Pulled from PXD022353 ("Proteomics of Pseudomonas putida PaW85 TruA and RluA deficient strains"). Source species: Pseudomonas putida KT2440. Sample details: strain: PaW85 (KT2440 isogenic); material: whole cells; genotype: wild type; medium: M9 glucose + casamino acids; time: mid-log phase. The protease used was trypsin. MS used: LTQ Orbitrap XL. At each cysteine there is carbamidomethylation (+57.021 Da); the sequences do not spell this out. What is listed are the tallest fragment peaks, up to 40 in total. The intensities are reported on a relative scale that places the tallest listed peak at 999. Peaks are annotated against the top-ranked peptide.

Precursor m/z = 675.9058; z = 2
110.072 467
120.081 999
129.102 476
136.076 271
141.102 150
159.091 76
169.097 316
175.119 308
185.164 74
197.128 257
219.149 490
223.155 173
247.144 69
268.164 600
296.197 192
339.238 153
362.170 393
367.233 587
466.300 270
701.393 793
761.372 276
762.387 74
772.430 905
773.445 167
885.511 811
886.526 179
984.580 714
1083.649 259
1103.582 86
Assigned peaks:
175.119  y1
701.393  y7
772.430  y8
885.511  y9
984.580  y10
1083.649  y11
169.097  b2
268.164  b3
367.233  b4
466.300  b5
141.102  a2
339.238  a4
197.128  int. PV
296.197  int. PVV
Proposed peptide: APVVVLAGAADVLR (confidence 0.99)
Calculated monoisotopic mass: 1349.8031 Da | Precursor error: -4.5 ppm | Bond coverage: 7 of 13 | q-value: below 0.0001 | Protein's organism: Pseudomonas putida | Measured neutral mass: 1349.797 Da